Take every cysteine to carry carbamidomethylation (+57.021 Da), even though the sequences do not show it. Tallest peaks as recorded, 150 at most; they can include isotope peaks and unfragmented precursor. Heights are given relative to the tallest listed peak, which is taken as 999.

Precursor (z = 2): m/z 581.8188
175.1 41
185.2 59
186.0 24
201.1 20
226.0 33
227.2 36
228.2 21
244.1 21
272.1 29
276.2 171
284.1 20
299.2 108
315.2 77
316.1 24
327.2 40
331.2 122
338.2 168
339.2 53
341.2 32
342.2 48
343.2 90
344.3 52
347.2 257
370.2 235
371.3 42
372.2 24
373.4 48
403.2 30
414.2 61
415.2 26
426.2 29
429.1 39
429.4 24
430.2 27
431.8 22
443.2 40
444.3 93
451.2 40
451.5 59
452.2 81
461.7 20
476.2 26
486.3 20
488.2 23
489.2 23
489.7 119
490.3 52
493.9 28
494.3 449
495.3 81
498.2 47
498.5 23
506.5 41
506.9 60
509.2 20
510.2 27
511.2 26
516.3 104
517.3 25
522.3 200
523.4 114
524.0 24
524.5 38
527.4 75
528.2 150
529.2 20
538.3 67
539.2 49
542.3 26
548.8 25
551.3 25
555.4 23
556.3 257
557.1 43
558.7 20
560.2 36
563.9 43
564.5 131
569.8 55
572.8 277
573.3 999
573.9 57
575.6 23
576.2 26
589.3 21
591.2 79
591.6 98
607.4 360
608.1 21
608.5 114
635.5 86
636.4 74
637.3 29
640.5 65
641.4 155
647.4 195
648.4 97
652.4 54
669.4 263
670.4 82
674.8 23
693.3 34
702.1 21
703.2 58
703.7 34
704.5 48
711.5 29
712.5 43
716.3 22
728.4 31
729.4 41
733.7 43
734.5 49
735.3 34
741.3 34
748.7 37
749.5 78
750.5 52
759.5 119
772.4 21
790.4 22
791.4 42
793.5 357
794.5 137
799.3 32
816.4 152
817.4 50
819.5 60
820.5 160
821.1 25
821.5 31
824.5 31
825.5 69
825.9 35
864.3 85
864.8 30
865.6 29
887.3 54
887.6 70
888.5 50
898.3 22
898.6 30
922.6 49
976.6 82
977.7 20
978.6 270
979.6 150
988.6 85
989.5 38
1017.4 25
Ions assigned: 175.1 y1+, 185.2 b2+, 276.2 y2+, 299.2 b3+, 347.2 y3+, 370.2 b4+, 371.3 b4+ M+1, 476.2 y4-H2O+, 489.7 y8++, 494.3 y4+, 495.3 y4+ M+1, 538.3 b5-H2O+, 556.3 b5+, 573.3 prec-H2O++, 589.3 y5-H2O+, 607.4 y5+, 641.4 a6+, 652.4 b6-NH3+, 669.4 b6+, 670.4 b6+ M+1, 793.5 y6+, 794.5 y6+ M+1, 816.4 b7+, 817.4 b7+ M+1, 864.3 y7+, 978.6 y8+, 979.6 y8+ M+1, 988.6 b9+, 989.5 b9+ M+1
Leading candidate: AINAWLFATR
Assignment confidence: firm
Theoretical neutral mass: 1161.6295 Da
Mass error: -5.5 ppm
Explained intensity: 45%
Bonds covered: 8 of 9
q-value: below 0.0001
From protein: Myosin motor domain-containing protein (AB1Y20_007233, A0AB34IVI2)
Position in protein: 1106-1115
Taxon: Prymnesium parvum
Measured neutral mass: 1161.623 Da

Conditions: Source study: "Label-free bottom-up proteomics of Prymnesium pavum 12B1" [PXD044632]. Sample species: Prymnesium parvum. The sample: strain: 12B1; material: lyophilized cell pellet; extract: tryptic peptides (urea/SDS lysate). The digesting enzyme was trypsin. Instrument: Orbitrap Fusion, CID. Fragments were measured at unit resolution, so match them within 0.5 m/z.